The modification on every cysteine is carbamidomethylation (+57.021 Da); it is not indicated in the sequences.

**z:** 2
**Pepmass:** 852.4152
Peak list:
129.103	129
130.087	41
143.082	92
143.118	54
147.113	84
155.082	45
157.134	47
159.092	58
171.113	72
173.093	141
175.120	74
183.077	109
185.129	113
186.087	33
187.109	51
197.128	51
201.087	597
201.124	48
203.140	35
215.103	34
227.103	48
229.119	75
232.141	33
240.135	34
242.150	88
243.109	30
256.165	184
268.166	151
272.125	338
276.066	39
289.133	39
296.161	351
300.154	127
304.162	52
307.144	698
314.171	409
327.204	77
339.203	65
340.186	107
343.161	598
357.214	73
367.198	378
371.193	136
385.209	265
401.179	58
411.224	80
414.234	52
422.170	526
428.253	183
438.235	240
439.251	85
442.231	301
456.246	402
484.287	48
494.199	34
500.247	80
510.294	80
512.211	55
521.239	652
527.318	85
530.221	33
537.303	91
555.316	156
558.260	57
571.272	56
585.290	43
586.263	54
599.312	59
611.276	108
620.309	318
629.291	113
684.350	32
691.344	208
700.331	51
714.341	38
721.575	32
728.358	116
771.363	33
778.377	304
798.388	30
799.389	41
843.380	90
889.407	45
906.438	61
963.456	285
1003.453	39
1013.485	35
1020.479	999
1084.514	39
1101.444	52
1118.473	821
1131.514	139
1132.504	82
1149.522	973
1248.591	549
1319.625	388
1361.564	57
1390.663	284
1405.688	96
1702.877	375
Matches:
* EAIAAVEGGQSAVVDCK (very high)
Modified residues: only the fixed ones; Chemical formula: C70H118N20O27S; Monoisotopic mass: 1702.8196 Da; Intensity explained: 74%; From protein: Pyruvate decarboxylase (SMACR_04539, A0A8S8ZR47); Position in protein: 587-603; Protein's organism: Sordaria macrospora
Ion assignments:
m/z 129.10: y1-H2O
m/z 130.09: y1-NH3
m/z 143.08: AA internal
m/z 143.12: AV-CO internal
m/z 147.11: y1
m/z 157.13: AI-CO internal
m/z 171.11: AV internal
m/z 173.09: a2
m/z 183.08: b2-H2O
m/z 185.13: AI internal
m/z 186.09: GQ internal
m/z 187.11: VD-CO internal
m/z 201.09: b2
m/z 201.12: VE-CO internal
m/z 215.10: VD internal
m/z 229.12: VE internal
m/z 242.15: AAV internal
m/z 243.11: GGQ internal
m/z 256.17: AIA internal
m/z 276.07: DC internal
m/z 289.13: y2-H2O
m/z 296.16: b3-H2O
m/z 300.15: AVE internal
m/z 307.14: y2
m/z 314.17: b3
m/z 327.20: AIAA internal
m/z 343.16: VEGG internal
m/z 357.21: a4
m/z 367.20: b4-H2O
m/z 371.19: AAVE internal
m/z 385.21: b4
m/z 422.17: y3
m/z 428.25: a5
m/z 438.24: b5-H2O
m/z 456.25: b5
m/z 521.24: y4
m/z 527.32: a6
m/z 537.30: b6-H2O
m/z 555.32: b6
m/z 620.31: y5
m/z 684.35: b7
m/z 691.34: y6
m/z 778.38: y7
m/z 889.41: y8-NH3
m/z 906.44: y8
m/z 963.46: y9
m/z 1003.45: y10-NH3
m/z 1013.49: b11
m/z 1020.48: y10
m/z 1131.51: y11-H2O
m/z 1132.50: y11-NH3
m/z 1149.52: y11
m/z 1248.59: y12
m/z 1319.63: y13
m/z 1390.66: y14

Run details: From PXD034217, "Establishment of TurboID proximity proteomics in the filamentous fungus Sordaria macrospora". organism=Sordaria macrospora. Experimental condition: material: mycelium; medium: Sordaria Westergaard's medium with 50 nM biotin and 40 mg/L arginine; time: 4 days growth; treatment: biotin boost 10 µM, 30 min; extract: biotin affinity purification (Strep-Tactin). Enzymatic digestion was performed using trypsin. The peptides were measured on Q Exactive HF. The software merged each recognised isotope cluster into one peak at charge 1.